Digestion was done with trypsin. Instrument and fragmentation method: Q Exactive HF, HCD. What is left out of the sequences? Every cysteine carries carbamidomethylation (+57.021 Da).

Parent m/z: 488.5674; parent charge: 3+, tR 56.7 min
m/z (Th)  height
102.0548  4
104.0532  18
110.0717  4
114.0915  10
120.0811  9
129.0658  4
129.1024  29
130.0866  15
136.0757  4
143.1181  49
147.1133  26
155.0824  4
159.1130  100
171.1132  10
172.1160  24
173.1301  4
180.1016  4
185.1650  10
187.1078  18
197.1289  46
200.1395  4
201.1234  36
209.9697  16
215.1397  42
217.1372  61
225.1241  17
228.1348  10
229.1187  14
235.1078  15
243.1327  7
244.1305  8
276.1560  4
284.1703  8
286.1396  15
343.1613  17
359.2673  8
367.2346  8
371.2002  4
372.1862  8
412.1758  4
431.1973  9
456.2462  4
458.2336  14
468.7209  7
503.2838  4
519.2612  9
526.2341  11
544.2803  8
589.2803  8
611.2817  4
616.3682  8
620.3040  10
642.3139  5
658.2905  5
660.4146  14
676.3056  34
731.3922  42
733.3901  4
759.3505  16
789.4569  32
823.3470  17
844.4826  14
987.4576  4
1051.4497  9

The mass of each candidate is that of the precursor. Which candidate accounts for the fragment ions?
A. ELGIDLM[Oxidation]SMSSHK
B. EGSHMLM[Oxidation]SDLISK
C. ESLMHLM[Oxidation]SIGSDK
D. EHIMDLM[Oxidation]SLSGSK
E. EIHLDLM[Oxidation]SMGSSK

Option A. Number of matched b and y ions: 13 for A, 1 for B, 1 for C, 1 for D and 3 for E.

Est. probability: 0.99
Assigned peaks: y1+ = 147.1133, y2+ = 284.1703, y3+ = 371.2002, y4+ = 458.2336, y5+ = 589.2803, y6+ = 676.3056, y7+ = 823.3470, y7++ = 412.1758, y8++ = 468.7209, y9+ = 1051.4497, y9++ = 526.2341, y11++ = 611.2817, b2+ = 243.1327, y1-H2O+ = 129.1024, y1-NH3+ = 130.0866, y5-H2O++ = 286.1396, y6-H2O+ = 658.2905, y9-CH4SO+ = 987.4576, b2-H2O+ = 225.1241, a1+ = 102.0548, a2+ = 215.1397, immonium M = 104.0532, immonium H = 110.0717